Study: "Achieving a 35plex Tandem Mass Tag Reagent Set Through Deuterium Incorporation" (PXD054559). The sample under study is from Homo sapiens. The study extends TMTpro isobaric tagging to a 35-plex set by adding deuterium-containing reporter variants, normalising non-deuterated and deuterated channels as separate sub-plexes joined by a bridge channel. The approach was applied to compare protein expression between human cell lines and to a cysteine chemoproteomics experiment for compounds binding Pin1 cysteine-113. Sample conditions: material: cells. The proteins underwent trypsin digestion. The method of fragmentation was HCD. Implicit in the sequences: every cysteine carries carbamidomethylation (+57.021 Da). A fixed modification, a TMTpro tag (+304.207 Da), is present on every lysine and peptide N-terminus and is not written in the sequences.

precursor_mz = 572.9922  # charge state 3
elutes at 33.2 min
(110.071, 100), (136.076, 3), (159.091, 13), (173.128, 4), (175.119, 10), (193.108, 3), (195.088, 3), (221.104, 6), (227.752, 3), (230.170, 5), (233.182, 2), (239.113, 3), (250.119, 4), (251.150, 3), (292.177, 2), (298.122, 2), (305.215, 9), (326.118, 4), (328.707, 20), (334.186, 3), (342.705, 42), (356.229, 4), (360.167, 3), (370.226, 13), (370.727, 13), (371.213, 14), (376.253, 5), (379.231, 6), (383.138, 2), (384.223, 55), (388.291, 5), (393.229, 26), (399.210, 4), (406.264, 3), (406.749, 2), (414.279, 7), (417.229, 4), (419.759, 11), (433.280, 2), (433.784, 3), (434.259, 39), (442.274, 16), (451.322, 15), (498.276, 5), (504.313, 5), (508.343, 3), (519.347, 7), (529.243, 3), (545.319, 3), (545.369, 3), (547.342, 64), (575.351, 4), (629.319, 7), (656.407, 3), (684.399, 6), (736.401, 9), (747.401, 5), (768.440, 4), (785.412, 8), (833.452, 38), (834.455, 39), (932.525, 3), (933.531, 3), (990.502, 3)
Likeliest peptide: EIHTVPD[-18.0106]MGK - 85%; none of these - 15%
Modifications: dehydration on D7
Calculated monoisotopic mass: 1715.9526 Da
Protein's organism: Homo sapiens
Stretches of unproven order: D7-M8
Matched peaks: 451.32 (y(1) +K); 508.34 (y(2) +G); 736.40 (y(4) +D[-18.0106]M); 833.45 (y(5) +P); 417.23 (y(5)(2+)); 932.53 (y(6) +V); 434.26 (b(1) +E); 547.34 (b(2) +I); 684.40 (b(3) +H); 342.71 (b(3)(2+)); 393.23 (b(4)(2+) +T); 384.22 (b(4)-18(2+)); 406.26 (a(1)); 519.35 (a(2)); 656.41 (a(3)); 221.10 (int(HT-18)); 239.11 (int(HT)); 251.15 (int(IH)); 326.12 (int(PD[-18.0106]M)); 383.14 (int(PD[-18.0106]MG)); 110.07 (H immonium); 305.22 (cleaved tag); 834.46 (y(5)+i)